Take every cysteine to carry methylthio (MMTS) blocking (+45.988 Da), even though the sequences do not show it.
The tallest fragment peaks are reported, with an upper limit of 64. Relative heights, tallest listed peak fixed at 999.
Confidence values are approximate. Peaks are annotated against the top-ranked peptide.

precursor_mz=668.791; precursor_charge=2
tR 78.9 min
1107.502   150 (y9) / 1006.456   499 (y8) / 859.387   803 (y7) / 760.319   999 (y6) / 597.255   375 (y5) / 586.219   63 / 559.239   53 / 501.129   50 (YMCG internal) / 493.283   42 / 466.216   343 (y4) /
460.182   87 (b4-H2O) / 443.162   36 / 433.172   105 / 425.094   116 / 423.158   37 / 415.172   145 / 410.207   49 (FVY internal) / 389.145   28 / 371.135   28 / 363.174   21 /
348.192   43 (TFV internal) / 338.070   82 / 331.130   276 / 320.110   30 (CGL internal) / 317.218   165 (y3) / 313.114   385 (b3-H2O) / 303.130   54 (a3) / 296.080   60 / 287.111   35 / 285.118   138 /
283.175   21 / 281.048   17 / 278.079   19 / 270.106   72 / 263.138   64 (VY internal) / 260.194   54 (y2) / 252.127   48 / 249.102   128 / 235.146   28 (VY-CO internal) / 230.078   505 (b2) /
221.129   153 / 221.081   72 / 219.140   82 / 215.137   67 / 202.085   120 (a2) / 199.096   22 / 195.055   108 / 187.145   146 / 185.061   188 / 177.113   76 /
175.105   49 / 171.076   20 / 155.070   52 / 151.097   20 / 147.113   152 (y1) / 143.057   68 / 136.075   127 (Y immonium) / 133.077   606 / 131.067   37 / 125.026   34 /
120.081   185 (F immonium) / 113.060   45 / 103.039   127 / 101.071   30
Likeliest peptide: DNTFVYMCGLK (0.99)
PTMs: only the fixed ones
Molecular formula: C58H89N13O17S3
Intensity explained: 60%
Observed mass: 1335.567 Da

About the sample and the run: The specimen is from Arabidopsis thaliana. Recorded for this sample: extract: anti-GFP immunoprecipitation. The proteins had been digested by trypsin. Which instrument? Orbitrap Exploris 480.